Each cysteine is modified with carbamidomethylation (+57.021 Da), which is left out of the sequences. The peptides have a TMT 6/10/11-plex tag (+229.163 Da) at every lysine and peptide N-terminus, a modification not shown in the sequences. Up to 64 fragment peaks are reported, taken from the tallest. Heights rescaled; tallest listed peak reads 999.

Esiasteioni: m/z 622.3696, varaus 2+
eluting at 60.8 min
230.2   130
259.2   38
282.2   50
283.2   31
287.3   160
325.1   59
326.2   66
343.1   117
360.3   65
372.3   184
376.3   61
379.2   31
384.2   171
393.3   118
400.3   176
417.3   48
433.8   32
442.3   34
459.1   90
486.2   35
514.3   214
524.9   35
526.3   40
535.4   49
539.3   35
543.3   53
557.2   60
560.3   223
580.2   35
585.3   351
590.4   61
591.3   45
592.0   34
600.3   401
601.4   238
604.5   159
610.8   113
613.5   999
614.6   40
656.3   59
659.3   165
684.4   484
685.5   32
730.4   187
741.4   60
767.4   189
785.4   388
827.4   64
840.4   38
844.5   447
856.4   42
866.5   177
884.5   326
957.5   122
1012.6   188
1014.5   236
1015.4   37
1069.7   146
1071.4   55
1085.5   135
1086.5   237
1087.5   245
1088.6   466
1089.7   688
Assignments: y3 +QGR (360.3), y4 +V (459.1), y5 +T (560.3), y6 +V (659.3), y7 +A (730.4), y8 +N (844.5), y9 +I (957.5), b1 +G (287.3), b2 +I (400.3), b3 +N (514.3), b4 +A (585.3), b5 +V (684.4), b6 +T (785.4), b7 +V (884.5), b8 +Q (1012.6), b9 +G (1069.7), y3-NH3 (343.1), y4-NH3 (442.3), y5-NH3 (543.3), y8-NH3 (827.4), b6-H2O (767.4), b7-H2O (866.5), a1 (259.2), a2 (372.3), a3 (486.2), p-H2O^2+ (613.5), b5 iso1 (685.5)
Candidate: GINAVTVQGR, probability 0.99
Modifications: only the fixed ones
Formula: C50[13C]4H95N16[15N]O16
Theoretical neutral mass: 1242.7247 Da
Mass error: -0.1 ppm
Protein: Leucine-rich repeat and WD repeat-containing protein 1 (PAPYR_3887, A0ABQ8UNY5)
Residues: 51-60
Protein's organism: Paratrimastix pyriformis

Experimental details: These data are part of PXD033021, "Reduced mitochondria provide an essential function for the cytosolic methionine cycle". Sampled organism(s): Paratrimastix pyriformis. Sample details: material: cells; tmt channels: differential centrifugation subcellular fractions (LOPIT). The digestion used trypsin. Spectra from Orbitrap Fusion, fragmentation method CID. MS2 resolution: low (0.5 m/z tolerance).